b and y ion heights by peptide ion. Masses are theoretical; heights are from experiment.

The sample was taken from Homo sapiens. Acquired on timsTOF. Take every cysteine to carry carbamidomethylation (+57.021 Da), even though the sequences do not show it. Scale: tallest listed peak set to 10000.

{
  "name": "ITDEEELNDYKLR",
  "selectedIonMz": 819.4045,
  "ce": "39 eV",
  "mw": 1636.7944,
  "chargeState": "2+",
  "productMz": [330.166, 416.298, 459.209, 579.361, 588.251, 694.388, 717.294, 808.431, 921.515, 1050.558, 1059.448, 1179.600, 1222.511, 1463.690],
  "height": [7559, 3071, 5825, 4646, 6143, 2362, 5117, 4094, 3308, 5117, 10000, 6772, 4094, 8818],
  "annotation": ["b3+", "y3+", "b4+", "y4+", "b5+", "y5+", "b6+", "y6+", "y7+", "y8+", "b9+", "y9+", "b10+", "b12+"]
}

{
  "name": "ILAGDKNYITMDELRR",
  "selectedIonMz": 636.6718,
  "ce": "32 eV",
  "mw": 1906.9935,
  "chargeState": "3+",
  "productMz": [227.175, 344.690, 460.735, 573.347, 598.808, 655.830, 712.399, 719.877, 777.391, 805.901, 819.414, 841.420, 897.962, 920.462],
  "height": [1315, 840, 3384, 2219, 2306, 1982, 1746, 1832, 3040, 2263, 1940, 10000, 1099, 1681],
  "annotation": ["b2+", "y5++", "y7++", "y4+", "y9++", "y10++", "b7+", "y11++", "y12++", "y13++", "y6+", "y14++", "y15++", "y7+"]
}

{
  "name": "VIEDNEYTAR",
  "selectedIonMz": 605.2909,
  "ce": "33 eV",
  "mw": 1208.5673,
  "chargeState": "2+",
  "productMz": [213.160, 246.156, 342.202, 347.204, 457.229, 510.267, 571.272, 639.310, 700.315, 753.353, 863.378, 868.380, 964.426, 997.422, 1110.506],
  "height": [240, 636, 766, 533, 229, 2164, 312, 1178, 185, 2300, 102, 3833, 149, 10000, 926],
  "annotation": ["b2+", "y2+", "b3+", "y3+", "b4+", "y4+", "b5+", "y5+", "b6+", "y6+", "b7+", "y7+", "b8+", "y8+", "y9+"]
}